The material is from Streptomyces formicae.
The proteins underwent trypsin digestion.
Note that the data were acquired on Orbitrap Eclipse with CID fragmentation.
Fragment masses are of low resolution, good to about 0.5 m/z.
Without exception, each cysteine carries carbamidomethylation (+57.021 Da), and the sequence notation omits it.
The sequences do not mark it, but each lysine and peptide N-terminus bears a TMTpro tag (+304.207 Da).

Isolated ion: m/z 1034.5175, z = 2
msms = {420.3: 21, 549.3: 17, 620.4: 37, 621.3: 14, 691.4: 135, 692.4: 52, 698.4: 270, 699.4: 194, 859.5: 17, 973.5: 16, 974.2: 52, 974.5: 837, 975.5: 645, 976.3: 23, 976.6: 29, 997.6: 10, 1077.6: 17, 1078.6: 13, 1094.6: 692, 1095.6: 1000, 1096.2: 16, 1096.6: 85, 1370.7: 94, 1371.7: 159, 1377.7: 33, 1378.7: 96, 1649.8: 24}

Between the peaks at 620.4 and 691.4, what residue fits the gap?
For a gap of 71.0, the match is alanine (A), with residue mass 71.0.

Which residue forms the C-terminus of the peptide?
Arginine, i.e. R.

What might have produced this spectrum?
DEAAPADPPSDPAVQQR
Confidence: secure, 99%

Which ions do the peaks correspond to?
420.3 (b1), 549.3 (b2), 620.4 (b3), 621.3 (b3 M+1), 691.4 (b4), 692.4 (b4 M+1), 698.4 (y6), 859.5 (b6), 974.5 (b7), 975.5 (b7 M+1), 1077.6 (y10-NH3), 1078.6 (y10-NH3 M+1), 1094.6 (y10), 1370.7 (b11), 1377.7 (y13)

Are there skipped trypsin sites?
None were missed.

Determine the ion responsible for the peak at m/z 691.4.
The peak at m/z 691.4 belongs to b4, i.e. the first 4 residues (DEAA), charge 1+.

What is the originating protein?
Sec-independent protein translocase protein TatA (tatA, A0A291Q4M5), residues 53 to 69.